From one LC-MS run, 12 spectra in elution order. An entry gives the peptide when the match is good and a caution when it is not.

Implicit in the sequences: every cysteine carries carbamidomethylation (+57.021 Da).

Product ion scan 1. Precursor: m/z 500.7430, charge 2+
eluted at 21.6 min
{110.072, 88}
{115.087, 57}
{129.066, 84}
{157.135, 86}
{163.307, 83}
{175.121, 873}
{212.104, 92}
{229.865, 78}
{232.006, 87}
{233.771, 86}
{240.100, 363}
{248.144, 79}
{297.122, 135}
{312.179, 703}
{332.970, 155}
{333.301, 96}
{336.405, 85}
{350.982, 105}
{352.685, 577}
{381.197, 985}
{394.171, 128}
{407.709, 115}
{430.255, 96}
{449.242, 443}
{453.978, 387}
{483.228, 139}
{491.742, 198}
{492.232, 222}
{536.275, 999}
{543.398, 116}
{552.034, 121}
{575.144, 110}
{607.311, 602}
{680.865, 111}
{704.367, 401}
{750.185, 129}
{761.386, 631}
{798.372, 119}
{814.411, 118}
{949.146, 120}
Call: [Gln->pyro-Glu]-QQGPASHHR [99%]
Intensity explained: 73%
Observed mass: 999.471 Da
Marked peaks: 110.072 (imm. H) | 175.121 (y1+) | 212.104 (a2+) | 240.100 (b2+) | 297.122 (b3+) | 312.179 (y2+) | 352.685 (y6++) | 381.197 (y7++) | 394.171 (b4+) | 449.242 (y3+) | 491.742 (precursor-H2O++) | 492.232 (precursor-NH3++) | 536.275 (y4+) | 607.311 (y5+) | 704.367 (y6+) | 761.386 (y7+)

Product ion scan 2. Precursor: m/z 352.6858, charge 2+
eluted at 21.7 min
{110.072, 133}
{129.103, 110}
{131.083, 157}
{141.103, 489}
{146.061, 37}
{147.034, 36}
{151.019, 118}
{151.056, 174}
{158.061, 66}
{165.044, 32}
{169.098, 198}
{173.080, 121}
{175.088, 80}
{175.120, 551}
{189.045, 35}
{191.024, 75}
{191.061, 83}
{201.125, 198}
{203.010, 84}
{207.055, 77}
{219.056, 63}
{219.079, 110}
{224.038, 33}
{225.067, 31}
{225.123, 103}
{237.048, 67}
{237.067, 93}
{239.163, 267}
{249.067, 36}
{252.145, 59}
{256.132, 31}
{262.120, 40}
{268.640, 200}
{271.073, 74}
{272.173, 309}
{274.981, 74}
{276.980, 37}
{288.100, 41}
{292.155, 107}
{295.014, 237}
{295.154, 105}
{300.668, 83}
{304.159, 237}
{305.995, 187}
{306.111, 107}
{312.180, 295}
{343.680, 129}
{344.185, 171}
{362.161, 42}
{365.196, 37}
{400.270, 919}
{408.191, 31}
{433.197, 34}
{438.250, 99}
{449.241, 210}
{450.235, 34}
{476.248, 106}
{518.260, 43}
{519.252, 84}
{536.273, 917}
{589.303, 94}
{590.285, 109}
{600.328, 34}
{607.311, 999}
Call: PASHHR [98%]
Intensity explained: 49%
Observed mass: 703.357 Da
Marked peaks: 110.072 (imm. H) | 141.103 (a2+) | 169.098 (b2+) | 175.120 (y1+) | 256.132 (b3+) | 268.640 (y4++) | 295.154 (y2-NH3+) | 304.159 (y5++) | 312.180 (y2+) | 343.680 (precursor-H2O++) | 362.161 (internal-SHH) | 433.197 (internal-ASHH) | 449.241 (y3+) | 518.260 (y4-H2O+) | 519.252 (y4-NH3+) | 536.273 (y4+) | 589.303 (y5-H2O+) | 590.285 (y5-NH3+) | 607.311 (y5+)

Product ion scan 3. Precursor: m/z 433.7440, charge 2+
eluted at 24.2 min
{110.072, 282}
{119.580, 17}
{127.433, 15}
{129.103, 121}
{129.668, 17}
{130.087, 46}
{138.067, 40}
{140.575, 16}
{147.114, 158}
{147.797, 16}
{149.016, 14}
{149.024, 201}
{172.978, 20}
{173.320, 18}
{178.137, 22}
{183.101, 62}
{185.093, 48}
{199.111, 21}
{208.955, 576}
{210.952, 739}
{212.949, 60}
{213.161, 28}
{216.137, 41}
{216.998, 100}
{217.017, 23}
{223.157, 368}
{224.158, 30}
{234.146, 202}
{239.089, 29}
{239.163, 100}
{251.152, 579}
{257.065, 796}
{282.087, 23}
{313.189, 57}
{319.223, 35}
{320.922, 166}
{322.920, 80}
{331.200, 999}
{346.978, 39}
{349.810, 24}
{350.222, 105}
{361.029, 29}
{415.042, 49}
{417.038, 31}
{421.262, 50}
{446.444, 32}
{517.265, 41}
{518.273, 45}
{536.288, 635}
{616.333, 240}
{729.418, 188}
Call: HLVADPSK [99%]
Intensity explained: 56%
Observed mass: 865.473 Da
Marked peaks: 110.072 (imm. H) | 129.103 (y1-H2O+) | 130.087 (y1-NH3+) | 147.114 (y1+) | 185.093 (internal-PS) | 213.161 (internal-LV) | 216.137 (y2-H2O+) | 223.157 (a2+) | 224.158 (a2+ 13C) | 234.146 (y2+) | 251.152 (b2+) | 313.189 (y3-H2O+) | 331.200 (y3+) | 350.222 (b3+) | 421.262 (b4+) | 517.265 (y5+) | 518.273 (b5-H2O+) | 536.288 (b5+) | 616.333 (y6+) | 729.418 (y7+)

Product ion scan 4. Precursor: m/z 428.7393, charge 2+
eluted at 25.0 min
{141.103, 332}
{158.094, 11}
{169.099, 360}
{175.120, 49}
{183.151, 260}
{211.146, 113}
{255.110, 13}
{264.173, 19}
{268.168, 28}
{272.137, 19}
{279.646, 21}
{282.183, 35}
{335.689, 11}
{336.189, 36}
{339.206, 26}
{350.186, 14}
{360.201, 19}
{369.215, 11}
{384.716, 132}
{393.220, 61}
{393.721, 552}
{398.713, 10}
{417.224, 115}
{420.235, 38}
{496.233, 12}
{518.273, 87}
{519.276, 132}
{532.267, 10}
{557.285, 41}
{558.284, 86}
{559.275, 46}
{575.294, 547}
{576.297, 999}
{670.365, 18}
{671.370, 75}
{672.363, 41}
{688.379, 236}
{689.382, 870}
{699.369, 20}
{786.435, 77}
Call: APLGTGANR [99%]
Intensity explained: 36%
Observed mass: 855.464 Da
Marked peaks: 141.103 (a2+) | 158.094 (y1-NH3+) | 169.099 (b2+) | 175.120 (y1+) | 264.173 (b3-H2O+) | 268.168 (internal-PLG) | 272.137 (y2-NH3+) | 282.183 (b3+) | 335.689 (y7-H2O++) | 339.206 (b4+) | 360.201 (y3+) | 369.215 (internal-PLGT) | 393.220 (y8++) | 417.224 (y4+) | 518.273 (y5+) | 557.285 (y6-H2O+) | 575.294 (y6+) | 670.365 (y7-H2O+) | 688.379 (y7+)

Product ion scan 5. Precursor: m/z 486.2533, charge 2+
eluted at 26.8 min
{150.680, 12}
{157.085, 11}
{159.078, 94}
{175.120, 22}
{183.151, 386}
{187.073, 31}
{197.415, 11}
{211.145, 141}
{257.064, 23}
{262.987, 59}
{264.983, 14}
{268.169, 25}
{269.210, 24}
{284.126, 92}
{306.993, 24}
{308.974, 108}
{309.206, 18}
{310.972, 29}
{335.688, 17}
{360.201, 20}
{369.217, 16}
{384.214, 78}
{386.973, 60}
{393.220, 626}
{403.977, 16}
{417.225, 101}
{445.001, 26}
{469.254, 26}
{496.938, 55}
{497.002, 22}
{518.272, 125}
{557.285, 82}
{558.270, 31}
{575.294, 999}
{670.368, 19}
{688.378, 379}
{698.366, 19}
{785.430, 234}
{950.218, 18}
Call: DAPLGTGANR [99%]
Intensity explained: 86%
Observed mass: 970.492 Da
Marked peaks: 159.078 (a2+) | 175.120 (y1+) | 183.151 (internal-PL-CO) | 187.073 (b2+) | 211.145 (internal-PL) | 268.169 (internal-PLG) | 284.126 (b3+) | 335.688 (y7-H2O++) | 360.201 (y3+) | 369.217 (internal-PLGT) | 384.214 (y8-H2O++) | 393.220 (y8++) | 417.225 (y4+) | 518.272 (y5+) | 557.285 (y6-H2O+) | 558.270 (y6-NH3+) | 575.294 (y6+) | 670.368 (y7-H2O+) | 688.378 (y7+) | 785.430 (y8+)

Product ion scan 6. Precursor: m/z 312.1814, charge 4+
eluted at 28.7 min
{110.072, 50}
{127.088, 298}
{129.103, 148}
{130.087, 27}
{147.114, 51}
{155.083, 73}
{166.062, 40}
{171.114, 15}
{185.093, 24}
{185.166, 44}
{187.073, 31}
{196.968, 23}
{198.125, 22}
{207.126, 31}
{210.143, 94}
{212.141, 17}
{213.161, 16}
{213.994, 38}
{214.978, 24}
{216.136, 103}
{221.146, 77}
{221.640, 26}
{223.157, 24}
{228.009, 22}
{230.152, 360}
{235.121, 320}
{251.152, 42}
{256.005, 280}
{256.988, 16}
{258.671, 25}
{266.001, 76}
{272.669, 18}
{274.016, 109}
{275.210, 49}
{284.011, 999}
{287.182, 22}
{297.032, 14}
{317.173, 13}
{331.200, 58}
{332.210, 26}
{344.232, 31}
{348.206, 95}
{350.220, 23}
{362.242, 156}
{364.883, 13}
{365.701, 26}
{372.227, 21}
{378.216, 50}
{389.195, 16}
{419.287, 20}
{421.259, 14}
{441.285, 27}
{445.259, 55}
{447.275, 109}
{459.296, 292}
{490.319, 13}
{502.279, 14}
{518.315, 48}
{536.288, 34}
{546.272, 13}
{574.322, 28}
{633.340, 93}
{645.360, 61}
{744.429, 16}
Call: GPPHLVADPSKK [99%]
Intensity explained: 45%
Observed mass: 1244.696 Da
Marked peaks: 110.072 (imm. H) | 127.088 (a2+) | 129.103 (y1-H2O+) | 130.087 (y1-NH3+) | 147.114 (y1+) | 155.083 (b2+) | 221.146 (y4-H2O++) | 221.640 (y4-NH3++) | 230.152 (y4++) | 275.210 (y2+) | 344.232 (y3-H2O+) | 348.206 (internal-PHL) | 350.220 (internal-HLV) | 362.242 (y3+) | 389.195 (b4+) | 421.259 (internal-HLVA) | 441.285 (y4-H2O+) | 445.259 (internal-PPHL) | 447.275 (internal-PHLV) | 459.296 (y4+) | 502.279 (b5+) | 518.315 (internal-PHLVA) | 574.322 (y5+) | 633.340 (internal-PHLVAD) | 645.360 (y6+) | 744.429 (y7+)

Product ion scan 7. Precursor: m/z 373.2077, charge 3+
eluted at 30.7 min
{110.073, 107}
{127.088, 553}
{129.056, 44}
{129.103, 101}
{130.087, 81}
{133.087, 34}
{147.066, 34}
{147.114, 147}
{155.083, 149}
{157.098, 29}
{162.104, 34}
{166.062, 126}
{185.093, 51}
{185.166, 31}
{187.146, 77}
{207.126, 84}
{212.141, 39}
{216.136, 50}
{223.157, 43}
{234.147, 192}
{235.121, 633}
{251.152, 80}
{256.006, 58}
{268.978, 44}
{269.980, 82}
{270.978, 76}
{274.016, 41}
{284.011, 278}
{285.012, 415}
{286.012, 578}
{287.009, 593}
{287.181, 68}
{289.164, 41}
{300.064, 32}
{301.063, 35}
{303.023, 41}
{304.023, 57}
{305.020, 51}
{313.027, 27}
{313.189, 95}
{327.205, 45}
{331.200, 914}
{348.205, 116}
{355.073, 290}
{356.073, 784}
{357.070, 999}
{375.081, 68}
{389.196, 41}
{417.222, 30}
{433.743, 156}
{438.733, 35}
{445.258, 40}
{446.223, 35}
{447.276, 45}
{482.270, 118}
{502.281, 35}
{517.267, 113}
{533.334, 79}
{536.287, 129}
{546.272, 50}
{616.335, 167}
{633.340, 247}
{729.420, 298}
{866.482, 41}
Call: GPPHLVADPSK [99%]
Intensity explained: 38%
Observed mass: 1116.601 Da
Marked peaks: 110.073 (imm. H) | 127.088 (a2+) | 129.103 (y1-H2O+) | 130.087 (y1-NH3+) | 147.114 (y1+) | 155.083 (b2+) | 157.098 (y3-H2O++) | 216.136 (y2-H2O+) | 234.147 (y2+) | 313.189 (y3-H2O+) | 331.200 (y3+) | 348.205 (internal-PHL) | 389.196 (b4+) | 433.743 (y8++) | 445.258 (internal-PPHL) | 446.223 (y4+) | 447.276 (internal-PHLV) | 482.270 (y9++) | 502.281 (b5+) | 517.267 (y5+) | 616.335 (y6+) | 633.340 (internal-PHLVAD) | 729.420 (y7+) | 866.482 (y8+)

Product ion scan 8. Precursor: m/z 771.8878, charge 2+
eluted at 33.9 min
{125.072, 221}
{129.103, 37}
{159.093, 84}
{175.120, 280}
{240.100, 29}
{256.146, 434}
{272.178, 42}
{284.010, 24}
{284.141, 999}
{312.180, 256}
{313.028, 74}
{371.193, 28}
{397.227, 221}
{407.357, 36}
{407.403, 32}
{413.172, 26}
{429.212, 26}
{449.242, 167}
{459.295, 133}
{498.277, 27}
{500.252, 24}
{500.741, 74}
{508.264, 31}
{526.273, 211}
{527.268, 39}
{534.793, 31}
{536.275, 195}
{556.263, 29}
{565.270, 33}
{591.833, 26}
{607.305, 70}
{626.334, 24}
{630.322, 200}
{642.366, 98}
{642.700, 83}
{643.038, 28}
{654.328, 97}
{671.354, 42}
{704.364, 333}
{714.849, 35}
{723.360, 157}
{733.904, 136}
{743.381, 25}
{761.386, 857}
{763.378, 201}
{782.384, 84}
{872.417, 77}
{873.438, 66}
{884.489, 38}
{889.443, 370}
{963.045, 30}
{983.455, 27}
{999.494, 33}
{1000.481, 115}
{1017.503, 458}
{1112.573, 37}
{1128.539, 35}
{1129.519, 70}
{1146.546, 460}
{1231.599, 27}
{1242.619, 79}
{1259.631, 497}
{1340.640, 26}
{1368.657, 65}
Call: PWLEQQGPASHHR [99%]
Intensity explained: 84%
Observed mass: 1541.761 Da
Marked peaks: 159.093 (imm. W) | 175.120 (y1+) | 256.146 (a2+) | 284.141 (b2+) | 312.180 (y2+) | 371.193 (internal-LEQ) | 397.227 (b3+) | 449.242 (y3+) | 498.277 (a4+) | 500.252 (y9-H2O++) | 500.741 (y9-NH3++) | 508.264 (b4-H2O+) | 526.273 (b4+) | 536.275 (y4+) | 565.270 (y10-NH3++) | 607.305 (y5+) | 626.334 (a5+) | 630.322 (y11++) | 654.328 (b5+) | 704.364 (y6+) | 714.849 (y12-NH3++) | 723.360 (y12++) | 743.381 (y7-H2O+) | 761.386 (y7+) | 763.378 (precursor-NH3++) | 782.384 (b6+) | 872.417 (y8-NH3+) | 889.443 (y8+) | 999.494 (y9-H2O+) | 1000.481 (y9-NH3+) | 1017.503 (y9+) | 1128.539 (y10-H2O+) | 1129.519 (y10-NH3+) | 1146.546 (y10+) | 1231.599 (b11+) | 1242.619 (y11-NH3+) | 1259.631 (y11+) | 1368.657 (b12+)

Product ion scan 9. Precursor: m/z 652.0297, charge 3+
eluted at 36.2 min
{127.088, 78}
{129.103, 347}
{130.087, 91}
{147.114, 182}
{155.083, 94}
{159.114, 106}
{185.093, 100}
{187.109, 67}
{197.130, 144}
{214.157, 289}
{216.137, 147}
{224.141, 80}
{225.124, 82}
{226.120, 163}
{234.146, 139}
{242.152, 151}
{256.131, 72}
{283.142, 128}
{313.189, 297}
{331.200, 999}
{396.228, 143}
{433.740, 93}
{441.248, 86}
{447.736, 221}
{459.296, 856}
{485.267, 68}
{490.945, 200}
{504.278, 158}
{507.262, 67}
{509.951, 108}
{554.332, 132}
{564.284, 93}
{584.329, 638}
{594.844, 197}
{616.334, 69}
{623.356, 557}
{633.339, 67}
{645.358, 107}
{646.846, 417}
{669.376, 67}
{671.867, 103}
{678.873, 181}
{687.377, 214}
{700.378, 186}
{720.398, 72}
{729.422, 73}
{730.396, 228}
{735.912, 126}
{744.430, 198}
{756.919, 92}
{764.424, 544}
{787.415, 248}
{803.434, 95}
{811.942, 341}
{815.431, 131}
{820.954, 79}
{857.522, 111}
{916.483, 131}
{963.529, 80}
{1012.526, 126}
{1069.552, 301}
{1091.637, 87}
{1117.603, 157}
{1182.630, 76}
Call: RRQ[Deamidated]LGPQGPPHLVADPSK [75%]; alternatively RRQLGPQGPPHLVADPSK as its M+1 isotope [20%]
The 1 Da shift has two readings: isotope or deamidation.
Observed mass: 1953.067 Da
Marked peaks (first sequence): 129.103 (y1-H2O+) | 130.087 (y1-NH3+) | 147.114 (y1+) | 216.137 (y2-H2O+) | 234.146 (y2+) | 283.142 (internal-GPQ) | 313.189 (y3-H2O+) | 331.200 (y3+) | 396.228 (internal-LGPQ) | 433.740 (y8++) | 616.334 (y6+) | 633.339 (internal-PHLVAD) | 671.867 (y13++) | 700.378 (y14++) | 729.422 (y7+) | 756.919 (y15++) | 803.434 (b15-H2O++) | 963.529 (y9+) | 1117.603 (y11+)

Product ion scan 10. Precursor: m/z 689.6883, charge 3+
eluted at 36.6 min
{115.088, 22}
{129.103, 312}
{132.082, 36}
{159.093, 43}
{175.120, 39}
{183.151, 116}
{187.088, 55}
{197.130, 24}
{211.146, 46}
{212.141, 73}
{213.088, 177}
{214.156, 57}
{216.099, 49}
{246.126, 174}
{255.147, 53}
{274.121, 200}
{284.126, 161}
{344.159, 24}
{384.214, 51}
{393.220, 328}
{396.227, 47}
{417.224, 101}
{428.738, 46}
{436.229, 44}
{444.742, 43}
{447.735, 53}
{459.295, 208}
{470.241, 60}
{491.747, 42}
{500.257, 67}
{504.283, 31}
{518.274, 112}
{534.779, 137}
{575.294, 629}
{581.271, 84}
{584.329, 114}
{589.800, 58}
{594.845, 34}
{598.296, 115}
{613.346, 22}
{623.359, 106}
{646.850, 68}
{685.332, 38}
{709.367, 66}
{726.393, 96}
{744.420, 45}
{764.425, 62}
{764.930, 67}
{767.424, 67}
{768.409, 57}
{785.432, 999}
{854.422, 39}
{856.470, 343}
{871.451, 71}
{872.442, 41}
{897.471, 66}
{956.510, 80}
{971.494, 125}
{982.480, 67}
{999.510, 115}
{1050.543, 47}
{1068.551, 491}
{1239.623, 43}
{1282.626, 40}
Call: SWKPRSQ[Deamidated]QPDAPLGTGANR [95%]
Intensity explained: 72%
Observed mass: 2066.043 Da
Marked peaks: 159.093 (imm. W) | 175.120 (y1+) | 183.151 (internal-PL-CO) | 211.146 (internal-PL) | 213.088 (internal-PD) | 216.099 (internal-GTG) | 246.126 (a2+) | 274.121 (b2+) | 284.126 (internal-PDA) | 344.159 (internal-TGAN) | 384.214 (y8-H2O++) | 393.220 (y8++) | 417.224 (y4+) | 428.738 (y9++) | 436.229 (b7++) | 470.241 (internal-PRSQ[Deamidated]) | 491.747 (b8-NH3++) | 500.257 (b8++) | 518.274 (y5+) | 534.779 (y11++) | 575.294 (y6+) | 589.800 (y12-H2O++) | 598.296 (internal-PRSQ[Deamidated]Q) | 767.424 (y8-H2O+) | 768.409 (y8-NH3+) | 785.432 (y8+) | 856.470 (y9+) | 871.451 (b7+) | 897.471 (y17++) | 971.494 (y10+) | 982.480 (b8-NH3+) | 999.510 (b8+) | 1050.543 (y11-H2O+) | 1068.551 (y11+) | 1282.626 (b11+)

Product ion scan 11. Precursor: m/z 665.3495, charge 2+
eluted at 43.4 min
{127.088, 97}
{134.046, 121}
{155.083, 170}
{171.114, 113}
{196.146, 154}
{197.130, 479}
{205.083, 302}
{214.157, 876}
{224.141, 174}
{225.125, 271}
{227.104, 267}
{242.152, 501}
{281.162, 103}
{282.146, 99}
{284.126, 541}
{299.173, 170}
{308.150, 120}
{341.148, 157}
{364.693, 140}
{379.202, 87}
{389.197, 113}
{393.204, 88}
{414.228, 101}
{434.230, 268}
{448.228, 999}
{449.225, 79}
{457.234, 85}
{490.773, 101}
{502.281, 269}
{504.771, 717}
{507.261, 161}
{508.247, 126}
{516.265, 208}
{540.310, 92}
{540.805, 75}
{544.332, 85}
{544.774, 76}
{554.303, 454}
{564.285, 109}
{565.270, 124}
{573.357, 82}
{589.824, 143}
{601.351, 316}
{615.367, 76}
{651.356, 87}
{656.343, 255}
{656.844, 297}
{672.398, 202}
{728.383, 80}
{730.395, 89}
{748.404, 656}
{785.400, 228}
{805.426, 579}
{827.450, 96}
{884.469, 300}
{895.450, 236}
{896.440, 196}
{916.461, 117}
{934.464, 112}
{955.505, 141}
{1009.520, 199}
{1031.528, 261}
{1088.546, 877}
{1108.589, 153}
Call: QLGPQ[Deamidated]GPPHLVAD [99%]
Intensity explained: 77%
Observed mass: 1328.684 Da
Marked peaks: 127.088 (internal-GP-CO) | 134.046 (y1+) | 155.083 (internal-GP) | 171.114 (internal-LG) | 205.083 (y2+) | 214.157 (a2+) | 224.141 (b2-H2O+) | 225.125 (b2-NH3+) | 227.104 (internal-PQ[Deamidated]) | 242.152 (b2+) | 281.162 (b3-H2O+) | 282.146 (b3-NH3+) | 284.126 (internal-GPQ[Deamidated]) | 299.173 (b3+) | 341.148 (internal-GPQ[Deamidated]G) | 379.202 (b4-NH3+) | 389.197 (internal-GPPH) | 448.228 (b9-H2O++) | 457.234 (b9++) | 504.771 (b10-H2O++) | 507.261 (b5-H2O+) | 508.247 (b5-NH3+) | 516.265 (y10++) | 544.332 (internal-PPHLV) | 544.774 (y11++) | 554.303 (y5+) | 564.285 (b6-H2O+) | 565.270 (b6-NH3+) | 589.824 (b12-H2O++) | 615.367 (internal-PPHLVA) | 651.356 (y6+) | 656.343 (precursor-H2O++) | 656.844 (precursor-H2O++ 13C) | 730.395 (y7-H2O+) | 748.404 (y7+) | 805.426 (y8+) | 895.450 (b9-H2O+) | 896.440 (b9-NH3+) | 916.461 (y9-H2O+) | 934.464 (y9+) | 1009.520 (b10-NH3+) | 1031.528 (y10+) | 1088.546 (y11+) | 1108.589 (b11-NH3+)

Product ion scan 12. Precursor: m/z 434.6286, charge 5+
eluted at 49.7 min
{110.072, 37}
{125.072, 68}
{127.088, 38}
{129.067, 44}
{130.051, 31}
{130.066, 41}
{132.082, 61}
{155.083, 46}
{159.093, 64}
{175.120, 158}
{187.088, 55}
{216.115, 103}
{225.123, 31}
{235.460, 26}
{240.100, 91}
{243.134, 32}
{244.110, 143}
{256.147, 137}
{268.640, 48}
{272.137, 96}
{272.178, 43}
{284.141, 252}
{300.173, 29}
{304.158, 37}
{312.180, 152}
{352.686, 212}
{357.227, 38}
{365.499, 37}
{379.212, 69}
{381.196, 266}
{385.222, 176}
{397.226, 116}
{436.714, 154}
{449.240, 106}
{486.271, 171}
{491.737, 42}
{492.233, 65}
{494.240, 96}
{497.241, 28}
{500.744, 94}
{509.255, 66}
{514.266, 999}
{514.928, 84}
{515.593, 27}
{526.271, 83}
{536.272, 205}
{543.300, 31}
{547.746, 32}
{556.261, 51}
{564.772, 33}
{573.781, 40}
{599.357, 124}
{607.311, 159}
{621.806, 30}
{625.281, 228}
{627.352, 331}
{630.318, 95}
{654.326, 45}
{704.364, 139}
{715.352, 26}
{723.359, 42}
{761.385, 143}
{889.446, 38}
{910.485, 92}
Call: RDLELPWLEQQGPASHHR [99%]
Intensity explained: 80%
Observed mass: 2168.107 Da
Marked peaks: 110.072 (imm. H) | 127.088 (internal-GP-CO) | 155.083 (internal-GP) | 159.093 (imm. W) | 175.120 (y1+) | 225.123 (y3++) | 235.460 (y6+++) | 243.134 (internal-LE) | 256.147 (internal-PW-CO) | 268.640 (y4++) | 272.137 (b2+) | 272.178 (internal-WL-CO) | 284.141 (internal-PW) | 300.173 (internal-WL) | 304.158 (y5++) | 312.180 (y2+) | 352.686 (y6++) | 357.227 (a3+) | 381.196 (y7++) | 385.222 (b3+) | 397.226 (internal-LPW) | 436.714 (y8-NH3++) | 449.240 (y3+) | 486.271 (a4+) | 497.241 (b4-NH3+) | 500.744 (y9-NH3++) | 509.255 (y9++) | 514.266 (b4+) | 514.928 (y13+++) | 526.271 (internal-ELPW) | 536.272 (y4+) | 564.772 (y10-H2O++) | 573.781 (y10++) | 599.357 (a5+) | 607.311 (y5+) | 621.806 (y11-NH3++) | 627.352 (b5+) | 630.318 (y11++) | 654.326 (internal-PWLEQ) | 704.364 (y6+) | 723.359 (y12++) | 761.385 (y7+) | 889.446 (y8+) | 910.485 (b7+)

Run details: Origin (species): Homo sapiens. Note that fragmentation was by HCD.